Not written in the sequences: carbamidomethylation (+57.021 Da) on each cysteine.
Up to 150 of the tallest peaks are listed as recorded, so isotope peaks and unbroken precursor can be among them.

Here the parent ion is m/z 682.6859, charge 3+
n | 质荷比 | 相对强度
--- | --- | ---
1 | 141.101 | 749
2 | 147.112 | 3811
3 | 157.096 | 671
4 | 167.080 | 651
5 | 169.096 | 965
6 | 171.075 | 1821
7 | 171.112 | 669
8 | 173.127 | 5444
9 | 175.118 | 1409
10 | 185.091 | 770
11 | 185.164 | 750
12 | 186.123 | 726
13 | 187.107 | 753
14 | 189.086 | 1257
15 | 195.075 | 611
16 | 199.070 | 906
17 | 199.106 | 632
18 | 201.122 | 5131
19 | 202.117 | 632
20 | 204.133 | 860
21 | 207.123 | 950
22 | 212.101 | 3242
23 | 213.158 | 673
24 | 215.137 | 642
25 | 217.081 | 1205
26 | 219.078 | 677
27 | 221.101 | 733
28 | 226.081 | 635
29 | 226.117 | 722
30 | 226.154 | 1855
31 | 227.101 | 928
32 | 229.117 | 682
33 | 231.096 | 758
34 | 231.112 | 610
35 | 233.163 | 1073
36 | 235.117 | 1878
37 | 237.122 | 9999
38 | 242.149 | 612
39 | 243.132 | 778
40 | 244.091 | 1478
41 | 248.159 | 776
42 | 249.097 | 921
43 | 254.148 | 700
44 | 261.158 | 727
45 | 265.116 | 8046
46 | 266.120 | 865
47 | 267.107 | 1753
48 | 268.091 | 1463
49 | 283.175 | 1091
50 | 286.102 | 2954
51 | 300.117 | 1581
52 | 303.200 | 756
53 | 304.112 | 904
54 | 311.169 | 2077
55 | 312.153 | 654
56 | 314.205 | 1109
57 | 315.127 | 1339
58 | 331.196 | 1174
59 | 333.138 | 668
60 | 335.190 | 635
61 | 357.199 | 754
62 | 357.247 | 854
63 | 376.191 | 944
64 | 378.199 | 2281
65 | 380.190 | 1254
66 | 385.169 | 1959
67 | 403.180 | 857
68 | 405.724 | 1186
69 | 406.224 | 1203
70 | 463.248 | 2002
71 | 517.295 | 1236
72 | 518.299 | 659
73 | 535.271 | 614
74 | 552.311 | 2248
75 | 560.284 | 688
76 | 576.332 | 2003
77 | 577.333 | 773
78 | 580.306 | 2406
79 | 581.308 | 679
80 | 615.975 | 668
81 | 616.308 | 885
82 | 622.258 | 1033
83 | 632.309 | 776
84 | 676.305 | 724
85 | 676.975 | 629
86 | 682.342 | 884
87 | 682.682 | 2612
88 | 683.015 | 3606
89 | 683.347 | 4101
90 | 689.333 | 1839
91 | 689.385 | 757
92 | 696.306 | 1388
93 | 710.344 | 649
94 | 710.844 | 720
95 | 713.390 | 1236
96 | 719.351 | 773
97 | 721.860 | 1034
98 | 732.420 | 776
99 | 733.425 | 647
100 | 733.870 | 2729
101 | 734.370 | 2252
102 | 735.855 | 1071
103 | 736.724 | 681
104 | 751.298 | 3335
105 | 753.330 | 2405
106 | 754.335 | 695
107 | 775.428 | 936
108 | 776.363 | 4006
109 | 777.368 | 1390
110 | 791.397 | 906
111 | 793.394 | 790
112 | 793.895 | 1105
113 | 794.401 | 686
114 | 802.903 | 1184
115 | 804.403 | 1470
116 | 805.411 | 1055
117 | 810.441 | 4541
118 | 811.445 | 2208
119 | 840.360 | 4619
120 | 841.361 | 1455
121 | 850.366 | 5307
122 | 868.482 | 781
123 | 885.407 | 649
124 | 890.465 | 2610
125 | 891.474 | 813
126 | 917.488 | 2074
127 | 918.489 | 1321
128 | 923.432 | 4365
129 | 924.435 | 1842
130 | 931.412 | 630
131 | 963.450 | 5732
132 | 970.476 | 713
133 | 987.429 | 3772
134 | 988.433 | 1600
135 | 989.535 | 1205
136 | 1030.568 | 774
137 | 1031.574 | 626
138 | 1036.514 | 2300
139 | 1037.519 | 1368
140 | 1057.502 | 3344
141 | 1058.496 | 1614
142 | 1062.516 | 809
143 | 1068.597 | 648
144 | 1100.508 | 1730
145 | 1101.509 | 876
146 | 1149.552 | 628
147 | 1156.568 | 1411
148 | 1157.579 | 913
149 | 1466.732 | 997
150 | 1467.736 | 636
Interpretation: SLIEHPNVVSCPHLGASTK
Probability correct: 99%
Competing matches: none in contention
Modifications: only the fixed ones; Formula: C88H144N26O28S; Calculated monoisotopic mass: 2045.0364 Da; Intensity explained: 34%; Bond coverage: 15 of 18; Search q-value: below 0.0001; Protein: D-3-phosphoglycerate dehydrogenase (PHGDH, A0A671YUI3); Protein positions: 271-289; Organism: Sparus aurata; Neutral mass: 2045.036 Da
Ions assigned: 147.112 y1, 173.127 a2, 201.122 b2, 242.149 internal LGA, 248.159 y2, 311.169 internal PNV, 314.205 b3, 335.190 y3, 357.199 y7^2, 380.190 internal IEH, 405.724 y8^2, 406.224 y4, 463.248 y5, 552.311 a5, 576.332 y6, 577.333 y6 iso1, 580.306 b5, 581.308 b5 iso1, 615.975 y17^3, 616.308 y17^3 iso1, 682.682 precursor^3, 683.015 precursor^3 iso1, 683.347 precursor^3 iso2, 713.390 y7, 733.870 y14^2, 734.370 y14^2 iso1, 735.855 b13^2, 791.397 b7, 793.394 y15-18^2, 793.895 y15-18^2 iso1, 794.401 y15-18^2 iso2, 810.441 y8, 811.445 y8 iso1, 890.465 b8, 891.474 b8 iso1, 970.476 y9, 989.535 b9, 1057.502 y10, 1058.496 y10 iso1, 1156.568 y11, 1157.579 y11 iso1, 1466.732 y14, 1467.736 y14 iso1
Further peaks fit a co-eluting peptide: DTSVIVEMDNSR, charge 2, m/z 683.32; its peaks: 175.118 y1, 217.081 b2, 304.112 b3, 376.191 y3, 403.180 b4, 622.258 y5, 751.298 y6, 850.366 y7, 963.450 y8, 1062.516 y9, 1149.552 y10

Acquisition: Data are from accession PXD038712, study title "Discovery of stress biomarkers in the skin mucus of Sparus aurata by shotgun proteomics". The material is from Sparus aurata. Sample details: material: skin mucus; treatment: hypoxia. Protease used: trypsin. Instrument = Q Exactive.